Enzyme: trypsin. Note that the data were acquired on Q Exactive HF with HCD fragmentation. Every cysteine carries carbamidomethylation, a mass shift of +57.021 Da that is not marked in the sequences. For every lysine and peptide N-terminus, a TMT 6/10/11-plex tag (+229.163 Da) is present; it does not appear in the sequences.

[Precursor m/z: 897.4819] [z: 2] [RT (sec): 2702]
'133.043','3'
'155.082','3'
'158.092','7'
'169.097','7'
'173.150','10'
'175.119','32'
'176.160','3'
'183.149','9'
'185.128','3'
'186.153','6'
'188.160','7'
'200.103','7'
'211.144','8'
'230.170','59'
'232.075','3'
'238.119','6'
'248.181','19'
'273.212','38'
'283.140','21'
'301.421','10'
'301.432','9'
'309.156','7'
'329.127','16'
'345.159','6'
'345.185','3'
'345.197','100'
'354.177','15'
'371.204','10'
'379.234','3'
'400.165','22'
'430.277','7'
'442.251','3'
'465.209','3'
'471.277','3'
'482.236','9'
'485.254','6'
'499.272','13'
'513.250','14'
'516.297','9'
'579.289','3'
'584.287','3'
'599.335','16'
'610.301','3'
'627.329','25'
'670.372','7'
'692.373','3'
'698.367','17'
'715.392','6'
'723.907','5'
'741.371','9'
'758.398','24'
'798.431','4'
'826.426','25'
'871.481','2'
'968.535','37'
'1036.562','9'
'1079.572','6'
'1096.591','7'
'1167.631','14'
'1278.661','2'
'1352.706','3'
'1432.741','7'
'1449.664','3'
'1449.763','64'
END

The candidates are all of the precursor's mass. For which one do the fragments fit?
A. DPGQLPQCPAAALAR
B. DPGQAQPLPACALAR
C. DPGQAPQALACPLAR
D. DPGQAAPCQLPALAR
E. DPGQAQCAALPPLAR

DPGQAQPLPACALAR (B).

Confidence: 0.99
Matched peaks: y1 at 175.119, y4 at 430.277, y7 at 758.398, y8 at 871.481, y9 at 968.535, y10 at 1096.591, y11 at 1167.631, y13 at 1352.706, y14 at 1449.763, b1 at 345.197, b2 at 442.251, b3 at 499.272, b4 at 627.329, b5 at 698.367, b6 at 826.426, b8 at 1036.562, y1-17 at 158.092, y7-17 at 741.371, y10-17 at 1079.572, y12-17 at 1278.661, y14-17 at 1432.741, b4-17 at 610.301, a3 at 471.277, a4 at 599.335, a5 at 670.372, a6 at 798.431, int PG at 155.082, int PA at 169.097, int PL-28 at 183.149, int AL at 185.128, int QA at 200.103, int PL at 211.144, int AC at 232.075, int PGQ at 283.140, int PAC at 329.127, int CAL at 345.159, int PGQA at 354.177, int PLPA at 379.234, int PACA at 400.165, int PGQAQ at 482.236, int PACAL at 513.250, int PGQAQP at 579.289, int PACALA at 584.287, Imm-C(cam) at 133.043, intact tag at 230.170